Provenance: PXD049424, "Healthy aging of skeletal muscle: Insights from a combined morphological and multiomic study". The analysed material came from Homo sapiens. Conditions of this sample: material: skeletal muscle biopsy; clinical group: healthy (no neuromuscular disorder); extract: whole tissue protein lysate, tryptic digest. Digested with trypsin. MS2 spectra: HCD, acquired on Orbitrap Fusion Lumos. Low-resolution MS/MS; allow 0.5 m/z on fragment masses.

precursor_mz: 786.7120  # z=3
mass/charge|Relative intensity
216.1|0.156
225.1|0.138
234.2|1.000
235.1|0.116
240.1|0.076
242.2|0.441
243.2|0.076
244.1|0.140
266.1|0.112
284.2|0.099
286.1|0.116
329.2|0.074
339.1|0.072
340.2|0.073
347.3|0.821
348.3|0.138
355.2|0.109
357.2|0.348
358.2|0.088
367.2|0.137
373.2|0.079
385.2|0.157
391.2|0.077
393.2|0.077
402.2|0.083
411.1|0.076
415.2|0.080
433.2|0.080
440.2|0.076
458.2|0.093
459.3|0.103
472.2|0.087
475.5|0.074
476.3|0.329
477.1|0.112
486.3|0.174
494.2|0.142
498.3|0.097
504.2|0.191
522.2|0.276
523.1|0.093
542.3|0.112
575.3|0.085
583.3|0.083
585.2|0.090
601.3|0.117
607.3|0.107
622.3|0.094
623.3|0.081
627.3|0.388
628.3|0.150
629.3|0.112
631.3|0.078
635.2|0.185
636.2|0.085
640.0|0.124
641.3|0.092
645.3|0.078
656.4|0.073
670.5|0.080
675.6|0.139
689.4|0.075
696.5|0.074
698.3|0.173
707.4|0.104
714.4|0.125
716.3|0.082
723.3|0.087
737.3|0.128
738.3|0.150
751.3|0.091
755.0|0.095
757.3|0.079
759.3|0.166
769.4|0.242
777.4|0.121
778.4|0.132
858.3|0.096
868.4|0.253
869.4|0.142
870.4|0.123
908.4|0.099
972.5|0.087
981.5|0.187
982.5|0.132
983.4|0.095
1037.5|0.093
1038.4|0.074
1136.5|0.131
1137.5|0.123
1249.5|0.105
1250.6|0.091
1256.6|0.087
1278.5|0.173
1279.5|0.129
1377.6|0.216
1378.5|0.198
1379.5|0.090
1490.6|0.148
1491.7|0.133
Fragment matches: [(234.2, "y2 +SK"), (347.3, "y3 +I"), (476.3, "y4 +E"), (627.3, "y5 +C[Trioxidation]"), (868.4, "y7 +LQ"), (981.5, "y8 +I"), (242.2, "b2 +LQ"), (357.2, "b3 +D"), (777.4, "b7"), (575.3, "b10^2+ +EKD"), (1278.5, "b11 +E"), (640.0, "b11^2+"), (1377.6, "b12 +V"), (689.4, "b12^2+"), (216.1, "y2-H2O"), (458.2, "y4-H2O"), (459.3, "y4-NH3"), (738.3, "y6-NH3"), (225.1, "b2-NH3"), (339.1, "b3-H2O"), (340.2, "b3-NH3"), (759.3, "b7-H2O"), (358.2, "b3 M+1"), (477.1, "y4 M+1"), (628.3, "y5 M+1"), (982.5, "y8 M+1"), (1279.5, "b11 M+1"), (1378.5, "b12 M+1")]
Ranked matches:
1) LQDYTGVEKDEVILQC[Trioxidation]EISK - 90%
Modified residues: trioxidation on C16
Chemical formula: C100H164N24O39S
Mass error: -7.1 ppm
Intensity explained: 45%
Bond coverage: 11 of 19
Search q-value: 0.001
Protein: Titin (TTN, Q8WZ42)
Observed mass: 2357.114 Da
Order not shown by the fragments: L1-Q2, Y4-V7, E8-D10, L14-Q15, S19-K20